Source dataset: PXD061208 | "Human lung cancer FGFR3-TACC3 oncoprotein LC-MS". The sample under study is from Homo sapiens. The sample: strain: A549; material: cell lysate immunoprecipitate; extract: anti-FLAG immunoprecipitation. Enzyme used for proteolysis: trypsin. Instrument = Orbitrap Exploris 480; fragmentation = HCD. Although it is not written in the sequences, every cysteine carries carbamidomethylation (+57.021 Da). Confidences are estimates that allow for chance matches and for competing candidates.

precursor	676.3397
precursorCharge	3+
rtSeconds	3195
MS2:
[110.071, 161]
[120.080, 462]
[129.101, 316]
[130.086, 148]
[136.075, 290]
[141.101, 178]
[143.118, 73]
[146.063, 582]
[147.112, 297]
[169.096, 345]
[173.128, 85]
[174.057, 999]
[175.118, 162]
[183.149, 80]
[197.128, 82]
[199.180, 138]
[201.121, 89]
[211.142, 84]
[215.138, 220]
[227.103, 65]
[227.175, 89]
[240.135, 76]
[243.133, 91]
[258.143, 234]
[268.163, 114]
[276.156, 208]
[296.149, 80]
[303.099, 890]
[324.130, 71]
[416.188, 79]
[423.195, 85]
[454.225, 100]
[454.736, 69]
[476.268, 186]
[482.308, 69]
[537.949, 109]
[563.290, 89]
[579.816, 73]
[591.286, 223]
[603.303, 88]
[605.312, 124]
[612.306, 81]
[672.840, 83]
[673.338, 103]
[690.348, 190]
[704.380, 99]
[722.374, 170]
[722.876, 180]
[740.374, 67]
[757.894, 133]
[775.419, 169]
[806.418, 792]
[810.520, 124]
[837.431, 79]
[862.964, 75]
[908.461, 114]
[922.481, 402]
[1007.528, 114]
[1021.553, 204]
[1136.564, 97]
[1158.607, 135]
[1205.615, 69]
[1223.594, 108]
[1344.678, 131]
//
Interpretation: [Acetyl]-MELPAVGEHVFAVESIEK
Confidence: almost certain
Mods: acetylation on the N-terminus | Theoretical neutral mass: 2026.0081 Da | Intensity explained: 80% | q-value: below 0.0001 | Observed mass: 2025.997 Da | Residues whose order the peaks leave open: S15-I16
Peak annotations: 147.112 y1 | 276.156 y2 | 476.268 y4 | 605.312 y5 | 704.380 y6 | 775.419 y7 | 922.481 y8 | 1021.553 y9 | 1158.607 y10 | 579.816 y10++ | 1344.678 y12 | 672.840 y12++ | 722.374 y13++ | 757.894 y14++ | 806.418 y15++ | 537.949 y15+++ | 862.964 y16++ | 174.057 b1 | 303.099 b2 | 416.188 b3 | 740.374 b7 | 129.101 y1-H2O | 130.086 y1-NH3 | 258.143 y2-H2O | 146.063 a1 | 141.101 int. PA-CO | 169.096 int. PA | 173.128 int. SI-CO | 183.149 int. LP-CO | 201.121 int. SI | 211.142 int. LP | 215.138 int. EL-CO | 243.133 int. EL | 268.163 int. PAV | 324.130 int. GEH | 423.195 int. VGEH | 454.225 int. PAVGE | 591.286 int. PAVGEH | 110.071 imm H | 120.080 imm F | 673.338 y12++ isotope | 722.876 y13++ isotope